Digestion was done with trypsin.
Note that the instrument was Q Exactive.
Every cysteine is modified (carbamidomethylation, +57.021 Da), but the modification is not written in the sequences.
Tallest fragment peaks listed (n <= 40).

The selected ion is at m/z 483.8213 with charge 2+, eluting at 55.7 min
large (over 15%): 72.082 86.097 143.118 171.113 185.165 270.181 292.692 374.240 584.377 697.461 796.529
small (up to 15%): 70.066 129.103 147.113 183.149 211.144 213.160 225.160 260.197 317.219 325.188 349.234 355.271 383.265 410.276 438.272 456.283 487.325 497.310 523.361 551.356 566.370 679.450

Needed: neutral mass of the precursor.
It comes to 965.628 Da, via (m/z − 1.00728) × 2.

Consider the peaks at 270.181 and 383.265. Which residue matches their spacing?
Observed 113.084, residue mass 113.084, matched to leucine or isoleucine (L/I).

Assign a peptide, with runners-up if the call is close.
GLVLPIGGLK
Estimated confidence: 99%

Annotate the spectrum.
70.066 is Imm-P | 72.082 is Imm-V | 86.097 is Imm-L/I | 129.103 is y1-18 | 143.118 is a2 | 147.113 is y1 | 171.113 is b2 | 183.149 is int(LP-28) | 185.165 is int(LV-28) | 211.144 is int(LP) | 213.160 is int(LV) | 260.197 is y2 | 270.181 is b3 | 292.692 is y6^2 | 317.219 is y3 | 325.188 is int(PIGG) | 349.234 is y7^2 | 355.271 is a4 | 374.240 is y4 | 383.265 is b4 | 438.272 is int(PIGGL) | 487.325 is y5 | 584.377 is y6 | 697.461 is y7 | 796.529 is y8